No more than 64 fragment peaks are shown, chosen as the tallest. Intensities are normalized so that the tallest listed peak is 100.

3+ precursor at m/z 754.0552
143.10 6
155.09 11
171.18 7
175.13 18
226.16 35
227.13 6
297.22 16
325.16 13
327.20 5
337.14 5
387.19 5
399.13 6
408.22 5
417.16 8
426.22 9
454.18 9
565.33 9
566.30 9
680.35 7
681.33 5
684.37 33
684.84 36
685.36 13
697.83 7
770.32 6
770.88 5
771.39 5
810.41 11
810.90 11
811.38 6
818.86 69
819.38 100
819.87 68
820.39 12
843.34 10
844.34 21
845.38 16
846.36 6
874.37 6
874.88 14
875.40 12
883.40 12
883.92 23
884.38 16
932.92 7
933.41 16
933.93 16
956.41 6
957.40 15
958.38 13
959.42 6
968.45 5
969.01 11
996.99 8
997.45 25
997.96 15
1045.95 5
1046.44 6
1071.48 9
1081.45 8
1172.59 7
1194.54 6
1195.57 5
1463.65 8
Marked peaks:
  175.13 y1+ +R
  387.19 y3+ +PD
  684.84 y11++
  770.32 y13++ +GD
  819.38 y14++ +P
  883.92 y15++ +E
  932.92 y16++ +V
  968.45 y17++ +A
  997.45 y18++ +G
  171.18 b2+ +VA
  325.16 b4+ +PG
  1194.54 y9-NH3+
  143.10 a2+
  297.22 a4+
  810.41 y14-NH3++ or y14-H2O++
  874.88 y15-NH3++ or y15-H2O++
  1195.57 y9-NH3+ 13C
Interpretation: VAPGAVEPGDGVIFFNFRPDR (prob. 0.99)
Precursor mass error: +0.1 ppm; Backbone bonds with an ion: 10 of 20; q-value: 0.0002; From protein: 2,3-bisphosphoglycerate-independent phosphoglycerate mutase (gpmI, Q117D6); Protein positions: 241-261; Organism: Trichodesmium erythraeum; Precursor neutral mass: 2259.144 Da; Order not fixed by the main ion series: V1-A2, G9-D10, G11-R18, P19-D20

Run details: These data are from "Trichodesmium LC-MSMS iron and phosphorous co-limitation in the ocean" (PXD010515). Sample source (organism): Trichodesmium erythraeum IMS101. Recorded for this sample: strain: IMS101. Proteolytic enzyme: trypsin. For these measurements the instrument was Orbitrap Fusion. Fragment tolerance: 0.5 m/z.